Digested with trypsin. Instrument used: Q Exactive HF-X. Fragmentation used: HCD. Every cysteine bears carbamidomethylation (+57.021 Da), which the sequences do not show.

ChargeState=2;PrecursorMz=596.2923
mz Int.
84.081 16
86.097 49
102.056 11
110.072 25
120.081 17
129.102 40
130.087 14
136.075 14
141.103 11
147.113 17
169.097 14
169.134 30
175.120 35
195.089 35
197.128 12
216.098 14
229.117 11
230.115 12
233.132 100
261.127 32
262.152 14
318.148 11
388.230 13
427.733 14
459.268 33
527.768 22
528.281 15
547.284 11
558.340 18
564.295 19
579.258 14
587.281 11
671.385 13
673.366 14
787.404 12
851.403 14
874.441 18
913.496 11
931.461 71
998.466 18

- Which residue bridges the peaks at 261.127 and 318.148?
  Gap of 57.021 observed, consistent with residue mass 57.021 for glycine (G).

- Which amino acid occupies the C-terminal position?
  Arginine (R)

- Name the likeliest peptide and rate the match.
  1. M(ox)LGSNDVAAAAR (secure, 99%)

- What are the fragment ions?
  y1 (175.120) | y4 (388.230) | y5 (459.268) | y6 (558.340) | y7 (673.366) | y8 (787.404) | y9 (874.441) | y10 (931.461) | b2 (261.127) | b3 (318.148) | b2-CH4SO (197.128) | a2 (233.132) | parent-CH4SO++ (564.295) | parent-H2O++ (587.281) | immonium L/I (86.097)